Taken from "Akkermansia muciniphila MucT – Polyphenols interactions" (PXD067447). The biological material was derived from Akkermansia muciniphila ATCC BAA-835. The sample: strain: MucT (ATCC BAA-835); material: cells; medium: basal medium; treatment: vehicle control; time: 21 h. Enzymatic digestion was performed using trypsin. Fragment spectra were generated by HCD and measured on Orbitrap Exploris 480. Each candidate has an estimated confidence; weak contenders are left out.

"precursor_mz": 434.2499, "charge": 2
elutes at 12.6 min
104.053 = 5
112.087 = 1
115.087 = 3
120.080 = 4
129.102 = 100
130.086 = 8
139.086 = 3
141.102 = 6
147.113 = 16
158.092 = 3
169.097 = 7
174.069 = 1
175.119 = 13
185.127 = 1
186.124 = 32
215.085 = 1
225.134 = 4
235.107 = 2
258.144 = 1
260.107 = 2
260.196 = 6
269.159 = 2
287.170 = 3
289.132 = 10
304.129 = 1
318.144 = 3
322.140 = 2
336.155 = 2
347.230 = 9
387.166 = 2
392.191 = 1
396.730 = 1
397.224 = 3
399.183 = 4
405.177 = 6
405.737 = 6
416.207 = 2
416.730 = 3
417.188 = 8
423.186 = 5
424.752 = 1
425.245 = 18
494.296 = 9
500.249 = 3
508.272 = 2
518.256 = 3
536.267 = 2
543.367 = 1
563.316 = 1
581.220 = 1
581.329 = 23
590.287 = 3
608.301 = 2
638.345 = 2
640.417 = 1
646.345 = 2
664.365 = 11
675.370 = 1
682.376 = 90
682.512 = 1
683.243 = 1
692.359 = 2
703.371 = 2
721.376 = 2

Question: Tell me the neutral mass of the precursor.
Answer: Result 866.485 Da; calc: (m/z − 1.00728) × 2.

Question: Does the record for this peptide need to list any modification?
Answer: No modifications to list.

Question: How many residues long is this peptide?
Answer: The peptide is 8 residues long.

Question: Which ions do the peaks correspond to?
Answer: 147.113 y1; 260.196 y2; 347.230 y3; 494.296 y4; 581.329 y5; 682.376 y6; 405.737 y7 2+; 186.124 b2; 287.170 b3; 608.301 b6; 721.376 b7; 129.102 y1-H2O; 130.086 y1-NH3; 563.316 y5-H2O; 664.365 y6-H2O; 396.730 y7-H2O 2+; 397.224 y7-NH3 2+; 169.097 b2-NH3; 269.159 b3-H2O; 590.287 b6-H2O; 703.371 b7-H2O; 425.245 precursor-H2O 2+; 235.107 internal SF; 304.129 internal SFS-H2O; 318.144 internal TSF-H2O; 322.140 internal SFS; 336.155 internal TSF; 423.186 internal TSFS; 120.080 F immonium

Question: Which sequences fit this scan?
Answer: GKTSFSLK, probability 99%

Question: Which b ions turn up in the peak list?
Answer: b2, b3, b6 and b7.